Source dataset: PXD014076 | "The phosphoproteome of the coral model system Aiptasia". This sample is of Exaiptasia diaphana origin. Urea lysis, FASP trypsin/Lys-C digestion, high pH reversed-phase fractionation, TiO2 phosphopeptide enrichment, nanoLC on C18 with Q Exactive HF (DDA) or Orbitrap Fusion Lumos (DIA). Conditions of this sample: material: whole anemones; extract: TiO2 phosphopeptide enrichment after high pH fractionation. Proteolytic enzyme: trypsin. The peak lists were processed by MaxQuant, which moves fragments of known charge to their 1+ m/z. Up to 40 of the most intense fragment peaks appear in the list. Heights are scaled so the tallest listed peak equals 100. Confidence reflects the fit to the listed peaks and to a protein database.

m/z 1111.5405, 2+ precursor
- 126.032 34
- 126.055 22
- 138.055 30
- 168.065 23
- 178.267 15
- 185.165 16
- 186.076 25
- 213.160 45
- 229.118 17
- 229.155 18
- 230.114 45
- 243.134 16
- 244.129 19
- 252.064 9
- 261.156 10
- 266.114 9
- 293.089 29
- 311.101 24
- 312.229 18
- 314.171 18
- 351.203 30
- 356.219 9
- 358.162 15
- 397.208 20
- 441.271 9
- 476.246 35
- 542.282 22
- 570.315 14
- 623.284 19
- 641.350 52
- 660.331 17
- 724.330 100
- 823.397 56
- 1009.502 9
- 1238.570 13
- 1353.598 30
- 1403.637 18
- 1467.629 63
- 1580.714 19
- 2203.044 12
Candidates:
1) LVVEEAINDDNSVVTM[+15.9949]SQNK isolated at M+1 (99%)
Modifications: oxidation on M16
Formula: C91H153N25O37S
Calculated monoisotopic mass: 2220.0580 Da
Share of listed intensity explained: 61%
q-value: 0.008
Protein: vesicle-fusing ATPase (A0A913WZ50)
Protein positions: 21-40
Protein's organism: Exaiptasia diaphana
Measured neutral mass: 2221.066 Da (M+1 peak)
Order taken from the database: L1-V2, D10-N11, S12-V13, S17-Q18, N19-K20
Peak annotations:
- 261.156: y2
- 476.246: y4
- 623.284: y5
- 724.330: y6
- 823.397: y7
- 1009.502: y9
- 1238.570: y11
- 1353.598: y12
- 1467.629: y13
- 1580.714: y14
- 213.160: b2
- 312.229: b3
- 441.271: b4
- 570.315: b5
- 641.350: b6
- 244.129: y2-NH3
- 660.331: y6-CH4SO
- 1403.637: y13-CH4SO
- 185.165: a2
- 229.118: internal VE
- 314.171: internal EAI
- 358.162: internal VEE